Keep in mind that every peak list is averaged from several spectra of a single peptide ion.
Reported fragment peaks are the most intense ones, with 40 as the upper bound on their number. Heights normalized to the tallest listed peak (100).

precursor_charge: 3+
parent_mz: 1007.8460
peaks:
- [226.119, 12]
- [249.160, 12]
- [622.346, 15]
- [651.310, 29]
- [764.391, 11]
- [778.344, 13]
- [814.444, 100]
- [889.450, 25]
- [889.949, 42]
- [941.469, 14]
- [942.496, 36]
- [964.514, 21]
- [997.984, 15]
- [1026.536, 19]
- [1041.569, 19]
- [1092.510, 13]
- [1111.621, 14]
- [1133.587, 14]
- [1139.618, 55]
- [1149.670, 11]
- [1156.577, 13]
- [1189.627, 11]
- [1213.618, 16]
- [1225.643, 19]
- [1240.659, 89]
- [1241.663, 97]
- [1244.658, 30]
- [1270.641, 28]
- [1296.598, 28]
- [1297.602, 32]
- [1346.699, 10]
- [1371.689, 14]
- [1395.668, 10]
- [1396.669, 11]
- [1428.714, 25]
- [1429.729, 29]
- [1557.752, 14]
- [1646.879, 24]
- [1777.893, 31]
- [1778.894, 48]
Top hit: TDINQALNRLPQ(deam)VEGTGGDVQPSQDLVR 95%
Elemental formula: C126H209N39O47
Explained intensity: 38%
Cleavages seen: 13 of 27
From protein: Chaperone protein ClpB (clpB, P63284)
Organism: Escherichia coli
Matched peaks: 814.444 (y7); 942.496 (y8); 1026.536 (b9); 1041.569 (y9); 1111.621 (a10); 1133.587 (y21(2+)); 1139.618 (b10); 1213.618 (y11); 1225.643 (y23(2+)); 1270.641 (y12); 1346.699 (y25(2+)); 1371.689 (y13); 1428.714 (y14); 1429.729 (y14 iso1); 1557.752 (y15)

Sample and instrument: The material is from Escherichia coli. Fragmented by HCD.